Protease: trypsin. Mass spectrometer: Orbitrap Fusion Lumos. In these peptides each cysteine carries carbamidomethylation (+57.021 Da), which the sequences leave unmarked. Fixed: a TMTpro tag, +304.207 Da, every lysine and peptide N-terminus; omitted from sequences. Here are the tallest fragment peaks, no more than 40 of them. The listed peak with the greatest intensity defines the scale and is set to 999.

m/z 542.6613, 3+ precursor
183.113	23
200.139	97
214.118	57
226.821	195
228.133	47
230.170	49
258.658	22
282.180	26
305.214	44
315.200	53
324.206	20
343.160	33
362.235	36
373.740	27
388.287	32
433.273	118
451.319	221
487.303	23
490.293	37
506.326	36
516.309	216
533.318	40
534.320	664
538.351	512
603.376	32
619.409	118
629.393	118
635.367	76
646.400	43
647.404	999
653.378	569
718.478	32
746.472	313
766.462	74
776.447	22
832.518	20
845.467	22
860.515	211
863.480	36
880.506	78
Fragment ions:
ion	m/z
b4	647.404
b3	534.320
y3	653.378
y2	538.351
b5	746.472
y1	451.319
b3-H2O	516.309
b6	860.515
a4	619.409
b4-H2O	629.393
b2	433.273
int NL-CO	200.139
y5	880.506
y3-H2O	635.367
y4	766.462
int VN	214.118
int NL	228.133
intact tag	305.214
y6²⁺	490.293
b1	362.235
a3	506.326
y5-NH3	863.480
int NLD	343.160
a5	718.478
a6	832.518
Proposed peptide: GATLVNLDSK (0.99)
Modified residues: only the fixed ones
Formula: C59[13C]14H126N14[15N]4O22
Monoisotopic mass: 1624.9645 Da
Share of listed intensity explained: 88%
Bonds covered: 9 of 9
Observed mass: 1624.962 Da
Stretches of unproven order: none